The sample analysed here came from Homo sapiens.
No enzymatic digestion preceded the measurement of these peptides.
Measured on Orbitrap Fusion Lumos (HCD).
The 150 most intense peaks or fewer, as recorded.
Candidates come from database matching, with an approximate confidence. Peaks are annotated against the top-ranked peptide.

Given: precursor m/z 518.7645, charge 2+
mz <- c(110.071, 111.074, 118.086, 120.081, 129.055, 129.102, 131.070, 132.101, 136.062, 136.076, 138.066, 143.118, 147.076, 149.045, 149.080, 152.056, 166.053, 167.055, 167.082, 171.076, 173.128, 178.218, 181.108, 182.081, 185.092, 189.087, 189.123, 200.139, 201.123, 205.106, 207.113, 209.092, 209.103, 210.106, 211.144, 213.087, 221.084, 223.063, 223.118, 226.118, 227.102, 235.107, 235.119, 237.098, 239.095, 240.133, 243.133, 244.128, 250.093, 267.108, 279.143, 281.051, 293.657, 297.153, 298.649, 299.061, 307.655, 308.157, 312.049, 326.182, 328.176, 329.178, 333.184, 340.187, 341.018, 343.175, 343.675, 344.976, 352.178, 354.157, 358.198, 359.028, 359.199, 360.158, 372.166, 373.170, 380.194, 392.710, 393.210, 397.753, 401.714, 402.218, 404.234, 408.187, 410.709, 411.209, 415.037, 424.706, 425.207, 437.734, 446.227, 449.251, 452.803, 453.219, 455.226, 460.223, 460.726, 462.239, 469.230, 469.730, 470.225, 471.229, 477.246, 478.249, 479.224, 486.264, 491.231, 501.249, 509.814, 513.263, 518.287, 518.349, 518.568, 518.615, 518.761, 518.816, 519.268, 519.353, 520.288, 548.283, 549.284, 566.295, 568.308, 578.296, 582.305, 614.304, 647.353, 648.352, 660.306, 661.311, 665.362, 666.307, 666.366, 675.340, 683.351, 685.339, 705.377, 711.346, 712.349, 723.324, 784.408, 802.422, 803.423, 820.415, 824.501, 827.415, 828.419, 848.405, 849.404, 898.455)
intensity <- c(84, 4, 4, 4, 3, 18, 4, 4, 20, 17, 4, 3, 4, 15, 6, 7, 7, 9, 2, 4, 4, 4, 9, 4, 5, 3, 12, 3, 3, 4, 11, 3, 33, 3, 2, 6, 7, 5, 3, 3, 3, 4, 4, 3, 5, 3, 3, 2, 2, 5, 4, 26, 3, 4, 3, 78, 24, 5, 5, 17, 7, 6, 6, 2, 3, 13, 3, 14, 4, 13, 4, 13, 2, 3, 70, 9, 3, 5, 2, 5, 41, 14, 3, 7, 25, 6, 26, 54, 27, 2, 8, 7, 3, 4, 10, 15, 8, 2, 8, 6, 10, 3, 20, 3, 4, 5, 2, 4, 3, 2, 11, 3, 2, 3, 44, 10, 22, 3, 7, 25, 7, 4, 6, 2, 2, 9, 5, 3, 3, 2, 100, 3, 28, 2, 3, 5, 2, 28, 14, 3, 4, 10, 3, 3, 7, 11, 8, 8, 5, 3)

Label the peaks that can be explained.
y_1 +V at 118.086 | y_2 +A at 189.123 | y_3 +H at 326.182 | y_4 +E at 455.226 | y_5 +I at 568.308 | y_6 +P at 665.362 | y_6++ at 333.184 | y_7 +H at 802.422 | y_7++ at 401.714 | b_2 +YA at 235.107 | b_3 +H at 372.166 | b_5 +PI at 582.305 | b_6 +E at 711.346 | b_7 +H at 848.405 | b_7++ at 424.706 | b_8++ +A at 460.223 | y_6-H2O at 647.353 | y_7-H2O at 784.408 | y_7-H2O++ at 392.710 | b_3-H2O at 354.157 | a_2 at 207.113 | a_6 at 683.351 | a_7 at 820.415 | p++ at 518.761 | internal AH-CO at 181.108 | internal AH at 209.103 | internal PI at 211.144 | internal HP at 235.119 | internal IE at 243.133 | internal EH at 267.108 | internal PIE at 340.187 | internal IEH at 380.194 | internal HPIE at 477.246 | internal PIEHA at 548.283 | Imm-H at 110.071 | Imm-Y at 136.076 | Imm-H M+1 at 111.074 | internal AH M+1 at 210.106 | b_3 M+1 at 373.170 | y_7-H2O++ M+1 at 393.210 | y_7++ M+1 at 402.218 | b_7++ M+1 at 425.207 | b_8++ M+1 at 460.726 | internal HPIE M+1 at 478.249 | internal PIEHA M+1 at 549.284 | y_6-H2O M+1 at 648.352 | y_6 M+1 at 666.366 | b_6 M+1 at 712.349 | y_7 M+1 at 803.423 | b_7 M+1 at 849.404

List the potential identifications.
YAHPIEHAV (firm, 99%)

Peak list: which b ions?
b2, b3, b5, b6, b7 and b8.

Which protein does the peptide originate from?
Fatty acid hydroxylase domain-containing protein 2 (FAXDC2, Q96IV6), residues 219 to 227.

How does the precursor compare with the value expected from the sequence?
A theoretical m/z of 518.7642 puts the error at +0.6 ppm.

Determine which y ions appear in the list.
y1, y2, y3, y4, y5, y6 and y7.